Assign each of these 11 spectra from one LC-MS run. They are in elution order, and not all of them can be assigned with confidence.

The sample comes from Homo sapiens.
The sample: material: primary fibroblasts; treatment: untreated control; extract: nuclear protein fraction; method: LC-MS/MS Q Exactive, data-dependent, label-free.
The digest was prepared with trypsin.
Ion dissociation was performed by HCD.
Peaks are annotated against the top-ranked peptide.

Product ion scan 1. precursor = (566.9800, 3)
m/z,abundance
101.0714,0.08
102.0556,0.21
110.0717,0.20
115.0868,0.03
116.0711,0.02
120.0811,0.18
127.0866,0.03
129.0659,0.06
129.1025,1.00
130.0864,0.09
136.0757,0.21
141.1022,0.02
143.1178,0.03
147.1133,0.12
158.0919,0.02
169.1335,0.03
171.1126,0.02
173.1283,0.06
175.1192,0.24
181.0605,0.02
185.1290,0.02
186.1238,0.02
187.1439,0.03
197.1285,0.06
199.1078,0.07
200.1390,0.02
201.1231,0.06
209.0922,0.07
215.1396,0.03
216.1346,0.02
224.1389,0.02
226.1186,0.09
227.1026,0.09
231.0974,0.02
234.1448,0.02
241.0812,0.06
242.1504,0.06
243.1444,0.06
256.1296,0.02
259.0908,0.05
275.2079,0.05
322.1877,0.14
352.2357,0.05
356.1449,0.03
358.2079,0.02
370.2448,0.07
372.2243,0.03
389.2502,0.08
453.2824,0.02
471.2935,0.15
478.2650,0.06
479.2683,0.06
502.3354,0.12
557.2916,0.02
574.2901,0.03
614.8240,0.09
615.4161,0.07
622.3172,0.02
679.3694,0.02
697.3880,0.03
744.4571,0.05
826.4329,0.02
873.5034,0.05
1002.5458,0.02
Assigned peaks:
m/z 147.1133: y1
m/z 275.2079: y2
m/z 389.2502: y3
m/z 502.3354: y4
m/z 615.4161: y5
m/z 744.4571: y6
m/z 873.5034: y7
m/z 1002.5458: y8
m/z 614.8240: y10^2
m/z 129.0659: b2
m/z 370.2448: b4
m/z 471.2935: b5
m/z 697.3880: b7
m/z 826.4329: b8
m/z 129.1025: y1-H2O
m/z 130.0864: y1-NH3
m/z 372.2243: y3-NH3
m/z 557.2916: y9-H2O^2
m/z 120.0811: b3-H2O^2
m/z 352.2357: b4-H2O
m/z 453.2824: b5-H2O
m/z 101.0714: a2
m/z 356.1449: internal-PEE
m/z 102.0556: imm(E)
Best hit: GAKLTPEEEEILNKK
ID confidence: 99%
Organism: Homo sapiens; Residues the ladder does not order: G1-A2, K3-L4, P6-E7

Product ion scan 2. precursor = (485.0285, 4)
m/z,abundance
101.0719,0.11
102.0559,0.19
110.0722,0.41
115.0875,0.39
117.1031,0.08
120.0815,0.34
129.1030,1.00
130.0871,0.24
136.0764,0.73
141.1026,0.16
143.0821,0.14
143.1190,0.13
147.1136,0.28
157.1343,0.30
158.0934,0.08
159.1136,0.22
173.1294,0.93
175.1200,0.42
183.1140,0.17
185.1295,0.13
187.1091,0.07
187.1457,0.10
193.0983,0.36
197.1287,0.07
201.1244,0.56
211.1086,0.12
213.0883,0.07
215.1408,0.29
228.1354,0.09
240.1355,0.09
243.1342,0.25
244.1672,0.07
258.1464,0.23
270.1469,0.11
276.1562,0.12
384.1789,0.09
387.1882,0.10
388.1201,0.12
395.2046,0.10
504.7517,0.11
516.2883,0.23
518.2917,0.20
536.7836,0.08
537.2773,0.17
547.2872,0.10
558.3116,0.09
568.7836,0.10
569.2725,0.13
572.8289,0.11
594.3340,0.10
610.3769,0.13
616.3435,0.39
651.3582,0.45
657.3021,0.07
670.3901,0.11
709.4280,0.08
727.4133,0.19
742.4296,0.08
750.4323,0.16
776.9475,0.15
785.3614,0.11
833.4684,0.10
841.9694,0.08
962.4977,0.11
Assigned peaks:
m/z 147.1136: y1
m/z 276.1562: y2
m/z 670.3901: y12^2
m/z 727.4133: y13^2
m/z 776.9475: y14^2
m/z 143.0821: b2
m/z 129.1030: y1-H2O
m/z 130.0871: y1-NH3
m/z 258.1464: y2-H2O
m/z 387.1882: y3-H2O
m/z 115.0875: a2
m/z 101.0719: imm(Q)
m/z 102.0559: imm(E)
Best hit: AAIEVNAGRKPQAILEEK
ID confidence: 90%
Organism: Homo sapiens; Residues the ladder does not order: I3-E4, A7-E16

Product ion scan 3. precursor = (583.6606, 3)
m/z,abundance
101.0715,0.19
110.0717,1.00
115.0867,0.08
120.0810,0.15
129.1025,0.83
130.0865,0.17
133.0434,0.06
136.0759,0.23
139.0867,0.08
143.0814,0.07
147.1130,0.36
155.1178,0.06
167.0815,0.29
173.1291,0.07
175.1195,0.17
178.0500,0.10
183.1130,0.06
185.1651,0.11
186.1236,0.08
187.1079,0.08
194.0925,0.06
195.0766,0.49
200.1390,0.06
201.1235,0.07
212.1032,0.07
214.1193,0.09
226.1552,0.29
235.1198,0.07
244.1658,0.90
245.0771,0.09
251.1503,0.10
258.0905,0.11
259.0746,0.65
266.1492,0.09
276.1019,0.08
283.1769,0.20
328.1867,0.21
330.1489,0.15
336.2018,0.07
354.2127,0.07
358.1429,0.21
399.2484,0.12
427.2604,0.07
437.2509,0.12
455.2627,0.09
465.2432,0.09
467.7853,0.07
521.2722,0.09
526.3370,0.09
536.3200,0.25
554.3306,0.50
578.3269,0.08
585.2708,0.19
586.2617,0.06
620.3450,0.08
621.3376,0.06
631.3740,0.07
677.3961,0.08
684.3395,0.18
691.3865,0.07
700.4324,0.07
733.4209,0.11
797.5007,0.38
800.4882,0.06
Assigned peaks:
m/z 147.1130: y1
m/z 244.1658: y2
m/z 700.4324: y7
m/z 797.5007: y8
m/z 399.2484: y8^2
m/z 467.7853: y9^2
m/z 631.3740: y12^2
m/z 276.1019: b2
m/z 129.1025: y1-H2O
m/z 130.0865: y1-NH3
m/z 226.1552: y2-H2O
m/z 427.2604: y4-NH3
m/z 212.1032: b2-CH4SO
m/z 258.0905: b2-H2O
m/z 259.0746: b2-NH3
m/z 358.1429: b3-NH3
m/z 585.2708: b5-H2O
m/z 586.2617: b5-NH3
m/z 684.3395: b6-H2O
m/z 101.0715: a1
m/z 173.1291: internal-TV-CO
m/z 183.1130: internal-TV-H2O
m/z 186.1236: internal-GK
m/z 200.1390: internal-KA
m/z 201.1235: internal-TV
m/z 235.1198: internal-HP
m/z 251.1503: internal-LH
m/z 283.1769: internal-PGK
m/z 328.1867: internal-VID
m/z 354.2127: internal-PGKA
m/z 455.2627: internal-PGKAT
m/z 465.2432: internal-DVLH
m/z 554.3306: internal-PGKATV
m/z 110.0717: imm(H)
Best hit: QM[Oxidation]VIDVLHPGKATVPK
ID confidence: 90%
Organism: Homo sapiens; Residues the ladder does not order: Q1-M2, V3-I4, D5-L7, G10-V14

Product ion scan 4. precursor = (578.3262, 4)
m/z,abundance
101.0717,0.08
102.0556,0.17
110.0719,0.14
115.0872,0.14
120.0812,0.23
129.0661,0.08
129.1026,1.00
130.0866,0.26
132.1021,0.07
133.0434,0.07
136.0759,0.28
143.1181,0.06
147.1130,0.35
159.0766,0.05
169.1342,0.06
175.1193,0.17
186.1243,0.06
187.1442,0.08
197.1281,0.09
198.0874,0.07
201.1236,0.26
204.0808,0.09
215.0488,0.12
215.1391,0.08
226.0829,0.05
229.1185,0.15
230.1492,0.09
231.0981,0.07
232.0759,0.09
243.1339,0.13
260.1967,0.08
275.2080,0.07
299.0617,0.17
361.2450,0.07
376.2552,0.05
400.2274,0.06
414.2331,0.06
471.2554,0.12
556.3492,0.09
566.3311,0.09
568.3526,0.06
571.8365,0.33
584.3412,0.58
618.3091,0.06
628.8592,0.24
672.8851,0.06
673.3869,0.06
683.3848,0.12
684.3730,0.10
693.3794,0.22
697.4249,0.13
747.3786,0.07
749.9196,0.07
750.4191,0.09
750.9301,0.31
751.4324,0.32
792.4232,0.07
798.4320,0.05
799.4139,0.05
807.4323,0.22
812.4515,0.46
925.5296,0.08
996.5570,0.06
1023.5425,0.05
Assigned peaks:
m/z 147.1130: y1
m/z 275.2080: y2
m/z 376.2552: y3
m/z 571.8365: y10^2
m/z 628.8592: y11^2
m/z 693.3794: y12^2
m/z 749.9196: y13^2
m/z 807.4323: y14^2
m/z 186.1243: b2
m/z 414.2331: b4
m/z 471.2554: b5
m/z 584.3412: b6
m/z 697.4249: b7
m/z 812.4515: b8
m/z 925.5296: b9
m/z 129.1026: y1-H2O
m/z 130.0866: y1-NH3
m/z 230.1492: y4-H2O^2
m/z 684.3730: y12-H2O^2
m/z 798.4320: y14-H2O^2
m/z 566.3311: b6-H2O
m/z 556.3492: a6
m/z 101.0717: imm(Q)
m/z 102.0556: imm(E)
m/z 750.4191: y13^2 M+1
Best hit: KGVEGLIDIENPNRVAQTTKK
ID confidence: 99%
Organism: Homo sapiens; Residues the ladder does not order: K1-G2, V3-E4, P12-T18

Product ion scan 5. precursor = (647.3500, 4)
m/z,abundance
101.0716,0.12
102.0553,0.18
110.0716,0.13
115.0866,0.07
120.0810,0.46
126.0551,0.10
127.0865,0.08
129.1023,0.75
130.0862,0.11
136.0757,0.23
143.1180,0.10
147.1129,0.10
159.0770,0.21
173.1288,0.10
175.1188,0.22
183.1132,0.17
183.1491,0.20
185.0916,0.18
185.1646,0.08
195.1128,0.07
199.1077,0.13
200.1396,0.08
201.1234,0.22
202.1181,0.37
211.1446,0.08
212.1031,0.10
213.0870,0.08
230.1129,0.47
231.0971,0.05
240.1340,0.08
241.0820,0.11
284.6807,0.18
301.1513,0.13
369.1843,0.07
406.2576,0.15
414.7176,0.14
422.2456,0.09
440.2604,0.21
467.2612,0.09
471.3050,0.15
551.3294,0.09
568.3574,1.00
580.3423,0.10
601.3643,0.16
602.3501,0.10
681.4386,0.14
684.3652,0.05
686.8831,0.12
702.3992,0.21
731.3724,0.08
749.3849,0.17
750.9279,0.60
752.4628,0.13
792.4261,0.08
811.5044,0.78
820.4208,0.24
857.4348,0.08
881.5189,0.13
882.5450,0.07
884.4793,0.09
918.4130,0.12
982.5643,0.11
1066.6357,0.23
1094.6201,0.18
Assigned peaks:
m/z 147.1129: y1
m/z 471.3050: y4
m/z 568.3574: y5
m/z 284.6807: y5^2
m/z 681.4386: y6
m/z 752.4628: y7
m/z 881.5189: y8
m/z 982.5643: y9
m/z 702.3992: y14^2
m/z 750.9279: y15^2
m/z 129.1023: y1-H2O
m/z 130.0862: y1-NH3
m/z 551.3294: y5-NH3
m/z 467.2612: b4-H2O
m/z 580.3423: b5-H2O
m/z 102.0553: a1
m/z 201.1234: a2
m/z 212.1031: internal-PGG
m/z 101.0716: imm(Q)
Best hit: EVKQLQ[Deamidated]EETPPGGPLTEALPPARK
ID confidence: 80%
Other candidates: EVKQLQEETPPGGPLTEALPPARK as its M+1 isotope - 10%
The extra dalton could be deamidation or an isotope peak.
Organism: Homo sapiens

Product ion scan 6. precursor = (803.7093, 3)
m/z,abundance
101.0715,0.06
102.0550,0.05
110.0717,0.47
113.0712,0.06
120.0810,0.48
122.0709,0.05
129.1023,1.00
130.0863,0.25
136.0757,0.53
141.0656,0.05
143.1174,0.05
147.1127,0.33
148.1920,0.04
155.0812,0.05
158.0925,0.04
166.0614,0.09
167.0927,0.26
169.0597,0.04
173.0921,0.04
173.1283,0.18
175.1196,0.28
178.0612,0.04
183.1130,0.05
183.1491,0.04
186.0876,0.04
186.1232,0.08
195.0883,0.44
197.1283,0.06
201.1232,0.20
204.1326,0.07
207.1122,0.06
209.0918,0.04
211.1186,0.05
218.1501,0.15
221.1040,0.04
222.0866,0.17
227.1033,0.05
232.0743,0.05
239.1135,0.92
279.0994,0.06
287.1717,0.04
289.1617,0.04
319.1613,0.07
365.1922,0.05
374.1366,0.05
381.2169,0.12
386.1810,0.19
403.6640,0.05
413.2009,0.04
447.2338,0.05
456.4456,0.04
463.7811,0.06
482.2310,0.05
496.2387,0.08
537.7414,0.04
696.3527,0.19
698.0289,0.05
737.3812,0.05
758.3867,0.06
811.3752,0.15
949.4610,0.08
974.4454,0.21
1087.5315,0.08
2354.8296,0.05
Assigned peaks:
m/z 147.1127: y1
m/z 218.1501: y2
m/z 381.2169: y3
m/z 496.2387: y4
m/z 696.3527: y6
m/z 811.3752: y7
m/z 974.4454: y8
m/z 1087.5315: y9
m/z 239.1135: b2
m/z 386.1810: b3
m/z 129.1023: y1-H2O
m/z 130.0863: y1-NH3
m/z 201.1232: y2-NH3
m/z 221.1040: b2-H2O
m/z 211.1186: a2
m/z 279.0994: internal-YD
m/z 110.0717: imm(H)
m/z 120.0810: imm(F)
m/z 136.0757: imm(Y)
Best hit: THFGGGK[Carbamyl]TTGFGMIYDSLDYAK
ID confidence: 90%
Organism: Homo sapiens; Residues the ladder does not order: T1-H2, G4-M13, S17-L18

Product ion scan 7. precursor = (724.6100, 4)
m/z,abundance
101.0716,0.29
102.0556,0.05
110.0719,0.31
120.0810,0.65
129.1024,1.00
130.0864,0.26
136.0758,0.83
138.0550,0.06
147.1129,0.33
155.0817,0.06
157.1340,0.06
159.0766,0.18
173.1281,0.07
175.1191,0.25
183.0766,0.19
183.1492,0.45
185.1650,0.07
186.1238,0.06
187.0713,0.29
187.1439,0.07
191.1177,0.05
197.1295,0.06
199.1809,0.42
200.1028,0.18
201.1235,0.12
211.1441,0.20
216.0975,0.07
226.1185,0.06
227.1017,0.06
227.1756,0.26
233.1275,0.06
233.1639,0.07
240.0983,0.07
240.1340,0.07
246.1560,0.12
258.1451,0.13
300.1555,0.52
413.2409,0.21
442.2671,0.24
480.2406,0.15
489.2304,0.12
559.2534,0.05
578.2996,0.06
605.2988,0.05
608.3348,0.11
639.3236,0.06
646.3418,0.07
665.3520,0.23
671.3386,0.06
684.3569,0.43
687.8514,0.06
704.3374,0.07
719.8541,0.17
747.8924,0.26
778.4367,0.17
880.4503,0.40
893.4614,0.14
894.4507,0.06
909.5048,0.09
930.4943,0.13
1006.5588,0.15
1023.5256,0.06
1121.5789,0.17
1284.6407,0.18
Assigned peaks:
m/z 147.1129: y1
m/z 480.2406: y4
m/z 608.3348: y5
m/z 665.3520: y6
m/z 778.4367: y7
m/z 893.4614: y8
m/z 1006.5588: y9
m/z 1121.5789: y10
m/z 1284.6407: y11
m/z 747.8924: y13^2
m/z 200.1028: b2
m/z 578.2996: b5
m/z 894.4507: b8
m/z 129.1024: y1-H2O
m/z 130.0864: y1-NH3
m/z 258.1451: y2-H2O
m/z 183.0766: b2-NH3
m/z 489.2304: internal-PLYD
m/z 101.0716: imm(Q)
m/z 102.0556: imm(E)
m/z 110.0719: imm(H)
m/z 120.0810: imm(F)
m/z 136.0758: imm(Y)
Best hit: AQQIHSQTSQQ[Deamidated]YPLYDLDLGKFGEK
ID confidence: 40%
Other candidates: AQQIHSQTSQ[Deamidated]QYPLYDLDLGKFGEK - 35%; AQQIHSQ[Deamidated]TSQQYPLYDLDLGKFGEK - 10%; AQQIHSQTSQQYPLYDLDLGKFGEK as its M+1 isotope - 10%
Organism: Homo sapiens

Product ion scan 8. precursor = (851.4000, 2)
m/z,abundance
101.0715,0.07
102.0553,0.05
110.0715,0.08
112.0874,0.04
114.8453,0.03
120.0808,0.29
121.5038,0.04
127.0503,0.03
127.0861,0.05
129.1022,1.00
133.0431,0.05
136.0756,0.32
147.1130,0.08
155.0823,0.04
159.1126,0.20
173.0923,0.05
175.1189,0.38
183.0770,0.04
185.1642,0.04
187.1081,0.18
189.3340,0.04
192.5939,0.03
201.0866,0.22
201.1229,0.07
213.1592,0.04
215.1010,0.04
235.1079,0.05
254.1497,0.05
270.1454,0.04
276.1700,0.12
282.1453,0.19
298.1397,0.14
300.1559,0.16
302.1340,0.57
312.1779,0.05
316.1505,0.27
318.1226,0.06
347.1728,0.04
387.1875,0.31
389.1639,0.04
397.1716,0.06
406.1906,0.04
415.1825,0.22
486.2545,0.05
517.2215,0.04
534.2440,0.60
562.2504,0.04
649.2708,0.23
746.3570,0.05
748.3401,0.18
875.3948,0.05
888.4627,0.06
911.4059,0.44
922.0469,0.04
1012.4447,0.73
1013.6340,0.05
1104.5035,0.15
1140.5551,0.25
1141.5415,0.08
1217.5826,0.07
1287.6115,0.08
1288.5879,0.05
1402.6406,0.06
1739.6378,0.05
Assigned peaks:
m/z 175.1189: y1
m/z 406.1906: y3
m/z 534.2440: y4
m/z 649.2708: y5
m/z 748.3401: y6
m/z 911.4059: y7
m/z 1012.4447: y8
m/z 1140.5551: y9
m/z 1287.6115: y10
m/z 1402.6406: y11
m/z 201.0866: b2
m/z 300.1559: b3
m/z 415.1825: b4
m/z 562.2504: b5
m/z 318.1226: y2-NH3
m/z 389.1639: y3-NH3
m/z 517.2215: y4-NH3
m/z 183.0770: b2-H2O
m/z 282.1453: b3-H2O
m/z 397.1716: b4-H2O
m/z 173.0923: a2
m/z 387.1875: a4
m/z 159.1126: internal-SV-CO
m/z 187.1081: internal-SV
m/z 215.1010: internal-VD
m/z 276.1700: internal-FK
m/z 302.1340: internal-SVD
m/z 101.0715: imm(Q)
m/z 112.0874: imm(R-NH3)
m/z 120.0808: imm(F)
m/z 133.0431: imm(C(cam))
m/z 136.0756: imm(Y)
Best hit: [Acetyl]-ASVDFKTYVDQAC[Carbamidomethyl]R
ID confidence: 99%
Organism: Homo sapiens; Residues the ladder does not order: A1-S2, A12-C13

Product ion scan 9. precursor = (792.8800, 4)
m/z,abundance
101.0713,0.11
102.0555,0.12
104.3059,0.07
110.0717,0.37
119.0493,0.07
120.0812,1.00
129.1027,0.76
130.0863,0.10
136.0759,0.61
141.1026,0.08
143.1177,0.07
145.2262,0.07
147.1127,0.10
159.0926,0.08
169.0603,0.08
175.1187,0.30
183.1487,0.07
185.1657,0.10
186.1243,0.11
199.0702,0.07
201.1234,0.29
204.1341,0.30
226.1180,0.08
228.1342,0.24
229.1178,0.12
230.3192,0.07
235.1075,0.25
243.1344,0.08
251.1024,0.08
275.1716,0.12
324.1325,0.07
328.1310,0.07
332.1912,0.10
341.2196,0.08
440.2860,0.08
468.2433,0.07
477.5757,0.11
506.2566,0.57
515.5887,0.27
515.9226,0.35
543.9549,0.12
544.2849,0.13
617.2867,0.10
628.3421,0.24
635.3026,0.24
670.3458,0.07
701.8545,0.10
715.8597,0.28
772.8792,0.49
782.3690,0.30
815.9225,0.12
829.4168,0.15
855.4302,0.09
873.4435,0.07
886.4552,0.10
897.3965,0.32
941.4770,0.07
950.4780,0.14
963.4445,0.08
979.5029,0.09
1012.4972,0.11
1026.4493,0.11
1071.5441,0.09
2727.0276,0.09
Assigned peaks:
m/z 147.1127: y1
m/z 204.1341: y2
m/z 275.1716: y3
m/z 332.1912: y4
m/z 506.2566: y6
m/z 635.3026: y7
m/z 782.3690: y8
m/z 897.3965: y9
m/z 1026.4493: y10
m/z 201.1234: b3^2
m/z 715.8597: b11^2
m/z 477.5757: b11^3
m/z 772.8792: b12^2
m/z 515.5887: b12^3
m/z 829.4168: b13^2
m/z 950.4780: b15^2
m/z 1071.5441: b18^2
m/z 129.1027: y1-H2O
m/z 130.0863: y1-NH3
m/z 186.1243: y2-H2O
m/z 617.2867: y7-H2O
m/z 941.4770: b15-H2O^2
m/z 228.1342: internal-NL
m/z 243.1344: internal-LE
m/z 341.2196: internal-NLL
m/z 101.0713: imm(Q)
m/z 102.0555: imm(E)
m/z 110.0717: imm(H)
m/z 120.0812: imm(F)
m/z 136.0759: imm(Y)
m/z 515.9226: b12^3 M+1
Best hit: MRLEKEIETYHNLLEGGQEDFESSGAGK as its M+1 isotope
ID confidence: 90%
Organism: Homo sapiens; Residues the ladder does not order: M1-L3, E4-H11, L14-E15, G16-Q18

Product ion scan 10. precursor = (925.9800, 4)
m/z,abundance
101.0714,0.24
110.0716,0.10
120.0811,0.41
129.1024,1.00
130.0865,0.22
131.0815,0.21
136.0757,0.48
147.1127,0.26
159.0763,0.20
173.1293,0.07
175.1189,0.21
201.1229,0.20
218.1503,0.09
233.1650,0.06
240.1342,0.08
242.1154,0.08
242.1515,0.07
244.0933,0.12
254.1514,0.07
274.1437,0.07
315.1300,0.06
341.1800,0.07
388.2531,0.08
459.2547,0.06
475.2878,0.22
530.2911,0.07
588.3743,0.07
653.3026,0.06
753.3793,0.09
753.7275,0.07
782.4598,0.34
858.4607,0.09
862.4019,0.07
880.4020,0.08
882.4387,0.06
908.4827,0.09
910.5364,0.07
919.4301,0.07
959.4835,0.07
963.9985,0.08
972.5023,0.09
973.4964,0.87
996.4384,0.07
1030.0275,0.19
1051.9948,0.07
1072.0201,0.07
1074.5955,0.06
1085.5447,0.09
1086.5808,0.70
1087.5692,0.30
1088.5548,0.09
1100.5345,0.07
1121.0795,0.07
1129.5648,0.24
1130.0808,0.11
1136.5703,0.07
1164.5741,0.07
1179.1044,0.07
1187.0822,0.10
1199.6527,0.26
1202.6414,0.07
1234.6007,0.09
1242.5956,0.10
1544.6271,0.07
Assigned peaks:
m/z 147.1127: y1
m/z 218.1503: y2
m/z 388.2531: y4
m/z 475.2878: y5
m/z 588.3743: y6
m/z 782.4598: y8
m/z 910.5364: y9
m/z 1202.6414: y11
m/z 972.5023: y17^2
m/z 1030.0275: y18^2
m/z 1129.5648: y20^2
m/z 753.3793: y20^3
m/z 1187.0822: y21^2
m/z 159.0763: b2
m/z 858.4607: b8
m/z 973.4964: b9
m/z 1086.5808: b10
m/z 1199.6527: b11
m/z 1072.0201: b19^2
m/z 129.1024: y1-H2O
m/z 130.0865: y1-NH3
m/z 201.1229: y2-NH3
m/z 963.9985: y17-NH3^2
m/z 1085.5447: y19-NH3^2
m/z 1121.0795: y20-NH3^2
m/z 1242.5956: y22-NH3^2
m/z 242.1154: b3-H2O
m/z 341.1800: b4-H2O
m/z 131.0815: a2
m/z 244.0933: internal-QD
m/z 315.1300: internal-QDA
m/z 101.0714: imm(Q)
m/z 110.0716: imm(H)
m/z 136.0757: imm(Y)
Best hit: SATVTRLEDLLQDAQDEKEQLNEYKGHLSGLAK as its M+1 isotope
ID confidence: 90%
Organism: Homo sapiens; Residues the ladder does not order: S1-A2, T3-E8, A14-Q15, E17-E19, Q20-N22, E23-Y24, G26-H27, G30-L31

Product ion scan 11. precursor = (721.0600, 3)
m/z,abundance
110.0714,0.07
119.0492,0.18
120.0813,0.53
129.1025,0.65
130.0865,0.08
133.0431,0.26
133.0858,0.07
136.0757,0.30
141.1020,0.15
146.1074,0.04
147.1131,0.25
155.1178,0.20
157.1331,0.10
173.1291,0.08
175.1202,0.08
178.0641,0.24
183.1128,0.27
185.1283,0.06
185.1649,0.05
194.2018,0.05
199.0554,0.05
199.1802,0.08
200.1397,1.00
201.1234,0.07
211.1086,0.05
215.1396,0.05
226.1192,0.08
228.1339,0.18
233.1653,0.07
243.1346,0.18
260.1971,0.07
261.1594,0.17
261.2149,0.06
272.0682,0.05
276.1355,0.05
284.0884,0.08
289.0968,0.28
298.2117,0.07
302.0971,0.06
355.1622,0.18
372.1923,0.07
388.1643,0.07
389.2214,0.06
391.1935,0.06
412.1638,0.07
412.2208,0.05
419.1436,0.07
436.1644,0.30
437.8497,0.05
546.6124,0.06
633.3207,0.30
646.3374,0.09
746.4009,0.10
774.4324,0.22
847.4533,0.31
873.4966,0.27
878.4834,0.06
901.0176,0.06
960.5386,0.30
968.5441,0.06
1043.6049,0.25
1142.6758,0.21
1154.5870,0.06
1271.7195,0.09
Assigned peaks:
m/z 147.1131: y1
m/z 260.1971: y2
m/z 646.3374: y5
m/z 774.4324: y6
m/z 873.4966: y7
m/z 1043.6049: y9
m/z 1142.6758: y10
m/z 1271.7195: y11
m/z 228.1339: b2
m/z 388.1643: b3
m/z 129.1025: y1-H2O
m/z 130.0865: y1-NH3
m/z 878.4834: y15-NH3^2
m/z 211.1086: b2-NH3
m/z 200.1397: a2
m/z 436.1644: internal-C[Carbamidomethyl]QF
m/z 120.0813: imm(F)
m/z 133.0431: imm(C(cam))
Best hit: NIC[Carbamidomethyl]QFLLEVGIVKEEQLK as its M+1 isotope
ID confidence: 60%
Other candidates: NIC[Carbamidomethyl]Q[Deamidated]FLLEVGIVKEEQLK - 30%
The extra dalton could be deamidation or an isotope peak.
Organism: Homo sapiens